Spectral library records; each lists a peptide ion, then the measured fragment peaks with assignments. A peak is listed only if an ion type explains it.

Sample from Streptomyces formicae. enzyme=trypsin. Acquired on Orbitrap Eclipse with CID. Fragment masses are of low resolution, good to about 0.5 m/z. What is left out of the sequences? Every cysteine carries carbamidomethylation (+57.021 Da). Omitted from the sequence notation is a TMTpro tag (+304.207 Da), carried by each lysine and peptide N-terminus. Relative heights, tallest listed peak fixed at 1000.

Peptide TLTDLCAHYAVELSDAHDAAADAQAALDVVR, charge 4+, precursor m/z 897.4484
608.83	142 [b8 2+]
672.46	152 [y6]
690.39	126 [b9 2+]
743.50	192 [y7]
744.48	90 [y7 isotope]
773.50	929 [b18 3+]
775.41	81 [b11 2+]
797.29	1000 [y16 2+]
820.63	535 [b20 3+]
871.60	287 [y8]
882.90	686 [b22 3+]
942.63	248 [y9]
943.55	178 [y9 isotope]
997.53	174 [b15 2+]
1057.64	274 [y10]
1058.61	186 [y10 isotope]
1079.62	136 [b7]
1080.59	114 [b7 isotope]
1128.64	253 [y11]
1129.66	212 [y11 isotope]
1199.65	185 [y12]
1270.72	146 [y13]
1271.72	145 [y13 isotope]
1385.73	117 [y14]
1386.74	110 [y14 isotope]
P(correct): 0.99

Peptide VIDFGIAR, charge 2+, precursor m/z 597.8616
376.27	27 [a1]
404.30	107 [b1]
517.41	70 [b2]
563.35	1000 [y5]
564.36	121 [y5 isotope]
588.87	120 [prec-H2O 2+]
632.42	823 [b3]
633.31	35 [b3 isotope]
791.50	92 [y7]
949.59	66 [b6]
P(correct): 0.98

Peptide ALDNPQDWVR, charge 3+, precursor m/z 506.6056
175.07	71 [y1]
274.15	98 [y2]
376.20	67 [b1]
391.74	471 [y6-H2O 2+]
400.71	1000 [y6 2+]
408.17	109 [b5 2+]
457.76	102 [y7 2+]
460.31	165 [y3]
461.18	41 [y3 isotope]
489.27	224 [b2]
500.95	215 [prec-H2O 3+]
529.72	103 [b7 2+]
575.27	290 [y4]
604.44	215 [b3]
605.42	36 [b3 isotope]
672.33	172 [b9 2+]
703.34	120 [y5]
718.42	600 [b4]
719.45	317 [b4 isotope]
800.41	128 [y6]
801.38	60 [y6 isotope]
P(correct): 0.99

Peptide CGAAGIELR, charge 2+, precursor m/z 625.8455
271.15	32 [y2-NH3]
288.25	512 [y2]
465.22	102 [b1]
522.24	29 [b2]
587.34	61 [y5]
593.26	93 [b3]
616.81	229 [prec-H2O 2+]
664.33	90 [b4]
721.41	102 [b5]
729.40	23 [y7]
786.48	115 [y8]
834.45	125 [b6]
963.53	1000 [b7]
964.55	100 [b7 isotope]
1076.59	138 [b8]
1077.51	20 [b8 isotope]
P(correct): 0.99